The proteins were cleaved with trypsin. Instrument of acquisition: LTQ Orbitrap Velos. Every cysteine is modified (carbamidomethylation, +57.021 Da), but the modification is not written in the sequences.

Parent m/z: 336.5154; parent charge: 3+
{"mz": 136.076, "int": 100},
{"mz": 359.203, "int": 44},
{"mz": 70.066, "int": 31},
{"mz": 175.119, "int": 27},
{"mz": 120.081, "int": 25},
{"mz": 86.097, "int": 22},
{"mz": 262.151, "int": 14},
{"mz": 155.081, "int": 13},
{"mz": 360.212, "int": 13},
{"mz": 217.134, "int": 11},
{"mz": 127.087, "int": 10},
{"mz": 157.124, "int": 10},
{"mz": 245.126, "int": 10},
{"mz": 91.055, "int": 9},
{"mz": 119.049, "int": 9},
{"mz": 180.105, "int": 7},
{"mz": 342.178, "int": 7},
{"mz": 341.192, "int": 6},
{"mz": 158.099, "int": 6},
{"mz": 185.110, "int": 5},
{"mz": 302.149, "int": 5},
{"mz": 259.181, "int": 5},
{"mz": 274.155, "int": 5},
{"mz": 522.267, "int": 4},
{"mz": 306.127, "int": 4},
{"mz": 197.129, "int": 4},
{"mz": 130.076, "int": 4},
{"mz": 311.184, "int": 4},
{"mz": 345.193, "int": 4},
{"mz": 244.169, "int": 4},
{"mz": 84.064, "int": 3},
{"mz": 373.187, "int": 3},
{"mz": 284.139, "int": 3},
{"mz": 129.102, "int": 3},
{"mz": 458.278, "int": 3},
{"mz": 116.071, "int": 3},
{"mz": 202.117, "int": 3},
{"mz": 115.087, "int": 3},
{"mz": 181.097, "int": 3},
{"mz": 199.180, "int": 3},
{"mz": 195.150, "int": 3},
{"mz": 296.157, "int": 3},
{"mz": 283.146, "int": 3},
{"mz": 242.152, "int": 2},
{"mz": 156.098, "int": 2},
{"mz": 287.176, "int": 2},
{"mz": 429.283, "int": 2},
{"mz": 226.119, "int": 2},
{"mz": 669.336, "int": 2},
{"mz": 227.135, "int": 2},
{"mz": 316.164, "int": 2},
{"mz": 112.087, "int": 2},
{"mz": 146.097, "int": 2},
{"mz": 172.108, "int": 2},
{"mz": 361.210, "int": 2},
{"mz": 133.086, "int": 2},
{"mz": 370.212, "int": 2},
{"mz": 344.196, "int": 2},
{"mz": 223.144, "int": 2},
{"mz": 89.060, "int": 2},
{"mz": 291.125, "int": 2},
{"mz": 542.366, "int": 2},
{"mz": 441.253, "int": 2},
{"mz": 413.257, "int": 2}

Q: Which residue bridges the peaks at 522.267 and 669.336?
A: The spacing comes out at 147.069. That corresponds to phenylalanine (F), residue mass 147.068.

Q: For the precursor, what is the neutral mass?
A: Neutral mass: 1006.524 Da; formula: (m/z − 1.00728) × 3.

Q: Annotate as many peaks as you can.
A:
y1 +R: 175.119
y2 +S: 262.151
y3 +P: 359.203
y3++: 180.105
y4 +Y: 522.267
y5 +F: 669.336
b3 +ALG: 242.152
y2-NH3: 245.126
y3-H2O: 341.192
y3-NH3: 342.178
internal GP-CO: 127.087
internal GP: 155.081
internal GPF: 302.149
imm(P): 70.066
imm(L/I): 86.097
imm(R-NH3): 112.087
imm(F): 120.081
imm(Y): 136.076

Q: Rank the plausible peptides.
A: ALGPFYPSR, 99%

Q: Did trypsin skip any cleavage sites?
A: It has none.

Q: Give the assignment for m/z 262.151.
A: m/z 262.151 is identified as y2, representing the last 2 residues (SR), charge 1+.

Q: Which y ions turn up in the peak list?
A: y1, y2, y3, y4 and y5.